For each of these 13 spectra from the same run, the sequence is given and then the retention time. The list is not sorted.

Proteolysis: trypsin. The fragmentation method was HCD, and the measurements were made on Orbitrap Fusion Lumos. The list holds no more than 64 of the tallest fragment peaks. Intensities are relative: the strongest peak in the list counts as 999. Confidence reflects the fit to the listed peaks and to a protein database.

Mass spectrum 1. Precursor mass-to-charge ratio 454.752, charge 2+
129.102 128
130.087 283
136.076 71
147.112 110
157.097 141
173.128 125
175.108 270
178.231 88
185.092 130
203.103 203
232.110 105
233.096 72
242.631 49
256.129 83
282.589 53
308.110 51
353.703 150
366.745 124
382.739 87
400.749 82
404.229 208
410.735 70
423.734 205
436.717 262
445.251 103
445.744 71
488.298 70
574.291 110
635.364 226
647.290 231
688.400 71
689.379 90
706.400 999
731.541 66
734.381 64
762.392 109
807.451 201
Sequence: TTAFRGQK (prob. 99%)
Matched peaks: [(147.112, "y_1+"), (488.298, "y_4+"), (635.364, "y_5+"), (706.400, "y_6+"), (353.703, "y_6++"), (807.451, "y_7+"), (404.229, "y_7++"), (203.103, "b_2+"), (762.392, "b_7+"), (129.102, "y_1-H2O+"), (130.087, "y_1-NH3+"), (689.379, "y_6-NH3+"), (185.092, "b_2-H2O+"), (256.129, "b_3-H2O+"), (175.108, "a_2+"), (445.744, "prec-H2O++")]
Eluted at 16.4 min

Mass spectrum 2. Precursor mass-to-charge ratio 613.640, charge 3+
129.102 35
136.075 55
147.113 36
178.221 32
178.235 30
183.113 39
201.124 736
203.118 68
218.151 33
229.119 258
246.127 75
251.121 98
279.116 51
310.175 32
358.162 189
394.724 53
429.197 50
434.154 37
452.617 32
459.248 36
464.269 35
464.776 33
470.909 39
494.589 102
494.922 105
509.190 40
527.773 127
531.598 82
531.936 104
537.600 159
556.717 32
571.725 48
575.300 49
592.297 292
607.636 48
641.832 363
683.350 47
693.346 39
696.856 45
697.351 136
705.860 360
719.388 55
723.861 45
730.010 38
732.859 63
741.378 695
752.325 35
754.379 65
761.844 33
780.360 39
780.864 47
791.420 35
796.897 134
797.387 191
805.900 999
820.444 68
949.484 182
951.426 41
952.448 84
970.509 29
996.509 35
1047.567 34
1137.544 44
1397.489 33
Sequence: DIEAQVEHEGLRETGR (prob. 99%)
Matched peaks: [(394.724, "y_7++"), (459.248, "y_8++"), (527.773, "y_9++"), (592.297, "y_10++"), (641.832, "y_11++"), (705.860, "y_12++"), (741.378, "y_13++"), (494.589, "y_13+++"), (805.900, "y_14++"), (537.600, "y_14+++"), (575.300, "y_15+++"), (229.119, "b_2+"), (358.162, "b_3+"), (429.197, "b_4+"), (696.856, "y_12-H2O++"), (697.351, "y_12-NH3++"), (732.859, "y_13-NH3++"), (796.897, "y_14-H2O++"), (797.387, "y_14-NH3++"), (201.124, "a_2+"), (607.636, "prec-H2O+++"), (494.922, "y_13+++ isotope")]
Eluted at 49.0 min

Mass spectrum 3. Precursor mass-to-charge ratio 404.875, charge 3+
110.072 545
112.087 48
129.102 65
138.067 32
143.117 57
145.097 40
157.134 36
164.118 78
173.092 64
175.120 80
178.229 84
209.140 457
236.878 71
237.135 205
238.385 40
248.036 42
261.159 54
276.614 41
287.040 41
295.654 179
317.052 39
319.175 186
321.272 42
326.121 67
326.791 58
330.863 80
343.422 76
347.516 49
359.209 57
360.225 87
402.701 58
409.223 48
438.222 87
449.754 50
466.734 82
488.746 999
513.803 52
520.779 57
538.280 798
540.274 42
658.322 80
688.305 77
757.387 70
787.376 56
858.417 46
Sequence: HVTAVDRDSGR (prob. 99%)
Matched peaks: [(175.120, "y_1+"), (319.175, "y_3+"), (295.654, "y_5++"), (402.701, "y_7++"), (438.222, "y_8++"), (488.746, "y_9++"), (538.280, "y_10++"), (237.135, "b_2+"), (409.223, "b_4+"), (688.305, "y_6-NH3+"), (787.376, "y_7-NH3+"), (858.417, "y_8-NH3+"), (209.140, "a_2+"), (145.097, "int. TA-CO"), (173.092, "int. TA"), (110.072, "immonium H"), (112.087, "immonium R-NH3")]
Eluted at 15.0 min

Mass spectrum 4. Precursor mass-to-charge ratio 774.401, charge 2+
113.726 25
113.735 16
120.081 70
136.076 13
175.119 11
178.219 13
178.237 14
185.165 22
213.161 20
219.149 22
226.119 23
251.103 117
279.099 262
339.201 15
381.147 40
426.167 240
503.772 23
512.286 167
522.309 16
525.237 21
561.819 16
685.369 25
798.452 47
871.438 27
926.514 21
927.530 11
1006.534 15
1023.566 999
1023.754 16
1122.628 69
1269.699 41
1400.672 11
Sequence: DYFVPQLYSFLR (prob. 99%)
Matched peaks: [(175.119, "y_1+"), (522.309, "y_4+"), (685.369, "y_5+"), (798.452, "y_6+"), (926.514, "y_7+"), (1023.566, "y_8+"), (512.286, "y_8++"), (1122.628, "y_9+"), (561.819, "y_9++"), (1269.699, "y_10+"), (279.099, "b_2+"), (426.167, "b_3+"), (525.237, "b_4+"), (1006.534, "y_8-NH3+"), (503.772, "y_8-NH3++"), (251.103, "a_2+"), (226.119, "int. PQ"), (339.201, "int. PQL"), (120.081, "immonium F"), (136.076, "immonium Y")]
Eluted at 94.0 min

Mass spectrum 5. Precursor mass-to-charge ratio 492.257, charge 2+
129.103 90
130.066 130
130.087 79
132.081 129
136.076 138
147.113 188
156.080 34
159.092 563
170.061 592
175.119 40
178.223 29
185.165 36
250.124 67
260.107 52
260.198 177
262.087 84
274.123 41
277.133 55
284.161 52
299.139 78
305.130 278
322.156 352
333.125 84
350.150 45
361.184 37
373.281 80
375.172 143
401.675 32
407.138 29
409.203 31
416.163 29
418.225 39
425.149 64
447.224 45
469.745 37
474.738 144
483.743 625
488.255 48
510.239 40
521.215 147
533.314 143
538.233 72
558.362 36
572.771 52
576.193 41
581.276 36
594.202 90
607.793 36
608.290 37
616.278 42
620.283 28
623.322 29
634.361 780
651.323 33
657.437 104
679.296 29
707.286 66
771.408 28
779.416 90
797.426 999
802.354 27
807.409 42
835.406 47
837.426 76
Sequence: WYTC[Carbamidomethyl]ILK (prob. 99%)
Matched peaks: [(147.113, "y_1+"), (260.198, "y_2+"), (373.281, "y_3+"), (533.314, "y_4+"), (634.361, "y_5+"), (797.426, "y_6+"), (350.150, "b_2+"), (129.103, "y_1-H2O+"), (130.087, "y_1-NH3+"), (779.416, "y_6-H2O+"), (322.156, "a_2+"), (483.743, "prec-NH3++"), (262.087, "int. TC[Carbamidomethyl]"), (274.123, "int. C[Carbamidomethyl]I"), (375.172, "int. TC[Carbamidomethyl]I"), (407.138, "int. YTC[Carbamidomethyl]-H2O"), (425.149, "int. YTC[Carbamidomethyl]"), (488.255, "int. TC[Carbamidomethyl]IL"), (538.233, "int. YTC[Carbamidomethyl]I"), (136.076, "immonium Y"), (159.092, "immonium W")]
Eluted at 63.8 min

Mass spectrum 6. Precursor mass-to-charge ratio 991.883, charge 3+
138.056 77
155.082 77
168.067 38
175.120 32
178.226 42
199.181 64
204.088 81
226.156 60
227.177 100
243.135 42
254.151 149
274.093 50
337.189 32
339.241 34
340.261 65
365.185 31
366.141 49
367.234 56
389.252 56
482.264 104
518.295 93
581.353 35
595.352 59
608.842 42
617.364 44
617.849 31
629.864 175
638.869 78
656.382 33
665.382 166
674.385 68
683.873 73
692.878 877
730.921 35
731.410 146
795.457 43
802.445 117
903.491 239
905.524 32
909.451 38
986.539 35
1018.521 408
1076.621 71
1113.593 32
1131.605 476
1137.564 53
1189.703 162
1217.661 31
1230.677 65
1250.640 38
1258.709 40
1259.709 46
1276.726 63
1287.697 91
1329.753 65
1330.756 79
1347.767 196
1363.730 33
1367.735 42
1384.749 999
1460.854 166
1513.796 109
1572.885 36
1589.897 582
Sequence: LLLLDLSHNGLSALEPGVLDTANVETLR (prob. 99%)
Matched peaks: [(175.120, "y_1+"), (389.252, "y_3+"), (518.295, "y_4+"), (617.364, "y_5+"), (731.410, "y_6+"), (802.445, "y_7+"), (903.491, "y_8+"), (1018.521, "y_9+"), (1131.605, "y_10+"), (1230.677, "y_11+"), (1287.697, "y_12+"), (1384.749, "y_13+"), (692.878, "y_13++"), (1513.796, "y_14+"), (227.177, "b_2+"), (340.261, "b_3+"), (1076.621, "b_10+"), (1189.703, "b_11+"), (595.352, "b_11++"), (1276.726, "b_12+"), (638.869, "b_12++"), (1347.767, "b_13+"), (674.385, "b_13++"), (1460.854, "b_14+"), (1589.897, "b_15+"), (795.457, "b_15++"), (1113.593, "y_10-H2O+"), (683.873, "y_13-H2O++"), (1259.709, "b_12-NH3+"), (629.864, "b_12-H2O++"), (1329.753, "b_13-H2O+"), (665.382, "b_13-H2O++"), (199.181, "a_2+"), (155.082, "int. PG"), (243.135, "int. LE"), (254.151, "int. PGV"), (367.234, "int. PGVL"), (482.264, "int. PGVLD"), (1330.756, "b_13-H2O+ isotope")]
Eluted at 95.5 min

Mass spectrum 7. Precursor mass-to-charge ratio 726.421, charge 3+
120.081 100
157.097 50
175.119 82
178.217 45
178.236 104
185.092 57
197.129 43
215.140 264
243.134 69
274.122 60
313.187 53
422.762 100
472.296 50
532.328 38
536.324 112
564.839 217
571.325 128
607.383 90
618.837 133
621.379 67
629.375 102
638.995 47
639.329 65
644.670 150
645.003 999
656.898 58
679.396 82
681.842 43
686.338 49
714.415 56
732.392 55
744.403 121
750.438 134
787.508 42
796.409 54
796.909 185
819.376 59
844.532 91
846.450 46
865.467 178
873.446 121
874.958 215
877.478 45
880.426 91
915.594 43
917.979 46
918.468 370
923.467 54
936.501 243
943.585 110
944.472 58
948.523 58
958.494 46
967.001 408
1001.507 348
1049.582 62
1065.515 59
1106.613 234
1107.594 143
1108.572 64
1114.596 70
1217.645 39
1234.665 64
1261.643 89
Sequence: LHRPIGIGVQGLADAFILMR (prob. 99%)
Matched peaks: [(175.119, "y_1+"), (532.328, "y_4+"), (679.396, "y_5+"), (750.438, "y_6+"), (865.467, "y_7+"), (936.501, "y_8+"), (1049.582, "y_9+"), (1106.613, "y_10+"), (1234.665, "y_11+"), (422.762, "b_8++"), (943.585, "b_9+"), (472.296, "b_9++"), (536.324, "b_10++"), (564.839, "b_11++"), (621.379, "b_12++"), (656.898, "b_13++"), (714.415, "b_14++"), (1217.645, "y_11-NH3+"), (915.594, "a_9+"), (120.081, "immonium F")]
Eluted at 90.7 min

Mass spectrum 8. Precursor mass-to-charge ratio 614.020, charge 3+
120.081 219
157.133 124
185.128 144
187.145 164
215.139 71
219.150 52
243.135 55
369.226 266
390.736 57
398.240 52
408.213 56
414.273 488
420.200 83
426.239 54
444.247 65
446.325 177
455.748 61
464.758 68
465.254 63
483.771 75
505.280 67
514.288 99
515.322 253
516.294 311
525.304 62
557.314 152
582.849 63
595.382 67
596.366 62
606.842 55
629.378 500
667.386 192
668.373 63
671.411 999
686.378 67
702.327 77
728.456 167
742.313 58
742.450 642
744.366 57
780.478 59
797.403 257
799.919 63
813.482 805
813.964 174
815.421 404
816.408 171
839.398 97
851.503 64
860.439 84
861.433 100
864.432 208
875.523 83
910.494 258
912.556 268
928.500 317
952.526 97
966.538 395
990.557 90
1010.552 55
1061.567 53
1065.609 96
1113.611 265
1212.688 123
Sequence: LATSALEEIVAAGVTPAVK (prob. 99%)
Matched peaks: [(414.273, "y_4+"), (515.322, "y_5+"), (671.411, "y_7+"), (742.450, "y_8+"), (813.482, "y_9+"), (912.556, "y_10+"), (185.128, "b_2+"), (444.247, "b_5+"), (686.378, "b_7+"), (815.421, "b_8+"), (928.500, "b_9+"), (398.240, "y_9-H2O++"), (426.239, "b_5-H2O+"), (668.373, "b_7-H2O+"), (797.403, "b_8-H2O+"), (910.494, "b_9-H2O+"), (157.133, "a_2+"), (215.139, "int. LE-CO"), (243.135, "int. LE")]
Probably co-isolated: SVRPGVAIADFVIFPPR (3+, m/z 614.36): y_3+ 369.226, y_4+ 516.294, y_5+ 629.378, b_8+ 780.478, y_7+ 875.523, b_10+ 966.538, b_11+ 1113.611, b_12+ 1212.688
Eluted at 89.0 min

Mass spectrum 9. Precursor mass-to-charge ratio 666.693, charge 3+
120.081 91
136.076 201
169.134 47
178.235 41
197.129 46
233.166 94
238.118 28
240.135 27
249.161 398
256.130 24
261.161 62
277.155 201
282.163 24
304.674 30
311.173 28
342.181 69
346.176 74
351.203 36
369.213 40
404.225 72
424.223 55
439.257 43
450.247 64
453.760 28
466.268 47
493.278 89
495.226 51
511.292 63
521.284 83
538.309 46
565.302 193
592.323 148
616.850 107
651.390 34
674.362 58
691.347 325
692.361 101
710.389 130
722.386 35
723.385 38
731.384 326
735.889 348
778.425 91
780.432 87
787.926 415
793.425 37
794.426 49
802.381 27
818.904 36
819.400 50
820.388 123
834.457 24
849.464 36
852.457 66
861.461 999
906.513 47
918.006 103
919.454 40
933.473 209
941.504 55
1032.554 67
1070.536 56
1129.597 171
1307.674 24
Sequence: YLFLNDNRLASVAAGAFR (prob. 99%)
Matched peaks: [(450.247, "y_4+"), (521.284, "y_5+"), (592.323, "y_6+"), (778.425, "y_8+"), (849.464, "y_9+"), (616.850, "y_12++"), (674.362, "y_13++"), (731.384, "y_14++"), (787.926, "y_15++"), (861.461, "y_16++"), (918.006, "y_17++"), (277.155, "b_2+"), (424.223, "b_3+"), (1307.674, "b_11+"), (722.386, "y_14-H2O++"), (852.457, "y_16-H2O++"), (794.426, "b_15-H2O++"), (249.161, "a_2+"), (233.166, "int. LF-CO"), (261.161, "int. LF"), (120.081, "immonium F"), (136.076, "immonium Y")]
Eluted at 85.8 min

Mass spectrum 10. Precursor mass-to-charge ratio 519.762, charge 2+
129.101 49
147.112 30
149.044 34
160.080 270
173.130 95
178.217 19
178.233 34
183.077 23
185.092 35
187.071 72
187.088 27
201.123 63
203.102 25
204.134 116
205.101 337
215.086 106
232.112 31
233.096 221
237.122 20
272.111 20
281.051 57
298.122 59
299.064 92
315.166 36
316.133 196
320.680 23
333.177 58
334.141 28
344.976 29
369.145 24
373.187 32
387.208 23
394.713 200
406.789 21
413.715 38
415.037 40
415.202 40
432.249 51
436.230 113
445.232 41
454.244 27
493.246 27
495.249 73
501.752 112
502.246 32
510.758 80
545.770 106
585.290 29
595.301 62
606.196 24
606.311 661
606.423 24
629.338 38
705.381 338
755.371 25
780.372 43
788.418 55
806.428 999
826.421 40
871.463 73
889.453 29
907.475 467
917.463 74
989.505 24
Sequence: MTTVSSVEGK (prob. 99%)
Matched peaks: [(147.112, "y_1+"), (204.134, "y_2+"), (333.177, "y_3+"), (432.249, "y_4+"), (606.311, "y_6+"), (705.381, "y_7+"), (806.428, "y_8+"), (907.475, "y_9+"), (454.244, "y_9++"), (233.096, "b_2+"), (334.141, "b_3+"), (129.101, "y_1-H2O+"), (315.166, "y_3-H2O+"), (502.246, "y_5-NH3+"), (788.418, "y_8-H2O+"), (394.713, "y_8-H2O++"), (889.453, "y_9-H2O+"), (445.232, "y_9-H2O++"), (215.086, "b_2-H2O+"), (316.133, "b_3-H2O+"), (415.202, "b_4-H2O+"), (205.101, "a_2+"), (510.758, "prec-H2O++"), (173.130, "int. TV-CO"), (185.092, "int. TT-H2O"), (187.071, "int. EG"), (201.123, "int. TV"), (203.102, "int. TT")]
Eluted at 29.8 min

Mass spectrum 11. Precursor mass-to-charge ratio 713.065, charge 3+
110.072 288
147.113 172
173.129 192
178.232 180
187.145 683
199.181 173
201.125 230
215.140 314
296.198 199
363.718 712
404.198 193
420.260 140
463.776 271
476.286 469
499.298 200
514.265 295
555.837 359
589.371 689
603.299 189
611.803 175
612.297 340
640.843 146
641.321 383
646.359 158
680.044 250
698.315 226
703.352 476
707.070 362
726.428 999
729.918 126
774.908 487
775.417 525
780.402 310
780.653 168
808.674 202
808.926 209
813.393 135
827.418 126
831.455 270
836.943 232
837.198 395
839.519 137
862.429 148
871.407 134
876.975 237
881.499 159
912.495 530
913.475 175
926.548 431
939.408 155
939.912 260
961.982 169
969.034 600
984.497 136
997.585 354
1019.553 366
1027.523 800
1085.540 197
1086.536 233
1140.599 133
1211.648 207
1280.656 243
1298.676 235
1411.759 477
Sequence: VTLAADRGGADIASIHLVTTR (prob. 99%)
Matched peaks: [(476.286, "y_4+"), (589.371, "y_5+"), (726.428, "y_6+"), (363.718, "y_6++"), (839.519, "y_7+"), (420.260, "y_7++"), (926.548, "y_8+"), (463.776, "y_8++"), (997.585, "y_9+"), (499.298, "y_9++"), (555.837, "y_10++"), (876.975, "y_17++"), (969.034, "y_19++"), (646.359, "y_19+++"), (1019.553, "y_20++"), (680.044, "y_20+++"), (201.125, "b_2+"), (912.495, "b_10+"), (1027.523, "b_11+"), (514.265, "b_11++"), (1140.599, "b_12+"), (1211.648, "b_13+"), (1298.676, "b_14+"), (1411.759, "b_15+"), (774.908, "b_16++"), (831.455, "b_17++"), (296.198, "b_3-H2O+"), (1280.656, "b_14-H2O+"), (640.843, "b_14-H2O++"), (641.321, "b_14-NH3++"), (173.129, "a_2+"), (707.070, "prec-H2O+++"), (187.145, "int. TL-CO"), (215.140, "int. TL"), (110.072, "immonium H"), (775.417, "b_16++ isotope")]
Eluted at 64.9 min

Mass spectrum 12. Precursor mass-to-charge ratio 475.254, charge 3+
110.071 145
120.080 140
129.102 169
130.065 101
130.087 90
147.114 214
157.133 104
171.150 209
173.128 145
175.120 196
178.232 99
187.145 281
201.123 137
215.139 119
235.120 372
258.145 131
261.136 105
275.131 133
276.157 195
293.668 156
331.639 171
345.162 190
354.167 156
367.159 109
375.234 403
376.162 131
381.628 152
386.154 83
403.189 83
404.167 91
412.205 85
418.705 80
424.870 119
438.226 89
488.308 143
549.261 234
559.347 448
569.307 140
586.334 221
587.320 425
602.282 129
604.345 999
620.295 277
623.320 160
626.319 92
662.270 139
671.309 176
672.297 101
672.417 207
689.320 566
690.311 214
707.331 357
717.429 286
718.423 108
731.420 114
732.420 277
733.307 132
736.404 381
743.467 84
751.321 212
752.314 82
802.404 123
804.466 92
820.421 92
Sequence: HPWQASLQTSLR (prob. 99%)
Matched peaks: [(175.120, "y_1+"), (375.234, "y_3+"), (604.345, "y_5+"), (717.429, "y_6+"), (804.466, "y_7+"), (235.120, "b_2+"), (549.261, "b_4+"), (275.131, "b_4++"), (620.295, "b_5+"), (707.331, "b_6+"), (354.167, "b_6++"), (820.421, "b_7+"), (586.334, "y_5-H2O+"), (587.320, "y_5-NH3+"), (293.668, "y_5-H2O++"), (403.189, "b_3-H2O+"), (602.282, "b_5-H2O+"), (689.320, "b_6-H2O+"), (690.311, "b_6-NH3+"), (345.162, "b_6-H2O++"), (802.404, "b_7-H2O+"), (173.128, "int. SL-CO"), (201.123, "int. SL"), (110.071, "immonium H")]
Eluted at 53.0 min

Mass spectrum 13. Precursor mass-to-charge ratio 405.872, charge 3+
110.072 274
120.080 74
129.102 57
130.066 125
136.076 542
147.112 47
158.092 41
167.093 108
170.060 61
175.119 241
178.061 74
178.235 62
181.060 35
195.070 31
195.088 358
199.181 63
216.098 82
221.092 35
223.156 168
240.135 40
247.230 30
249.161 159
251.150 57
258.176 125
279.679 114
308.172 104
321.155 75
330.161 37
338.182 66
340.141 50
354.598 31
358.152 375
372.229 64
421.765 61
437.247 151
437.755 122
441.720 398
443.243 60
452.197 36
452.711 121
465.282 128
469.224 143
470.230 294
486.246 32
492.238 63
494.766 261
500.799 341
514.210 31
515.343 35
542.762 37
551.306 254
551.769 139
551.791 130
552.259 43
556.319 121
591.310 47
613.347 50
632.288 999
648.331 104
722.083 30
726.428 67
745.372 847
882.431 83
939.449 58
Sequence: LYGHIYMYR (prob. 99%)
Matched peaks: [(175.119, "y_1+"), (338.182, "y_2+"), (469.224, "y_3+"), (632.288, "y_4+"), (745.372, "y_5+"), (882.431, "y_6+"), (441.720, "y_6++"), (939.449, "y_7+"), (470.230, "y_7++"), (158.092, "y_1-NH3+"), (321.155, "y_2-NH3+"), (452.197, "y_3-NH3+"), (249.161, "a_2+"), (167.093, "int. GH-CO"), (195.088, "int. GH"), (221.092, "int. YG"), (223.156, "int. HI-CO"), (251.150, "int. HI"), (308.172, "int. GHI"), (358.152, "int. YGH"), (110.072, "immonium H"), (136.076, "immonium Y")]
Eluted at 50.4 min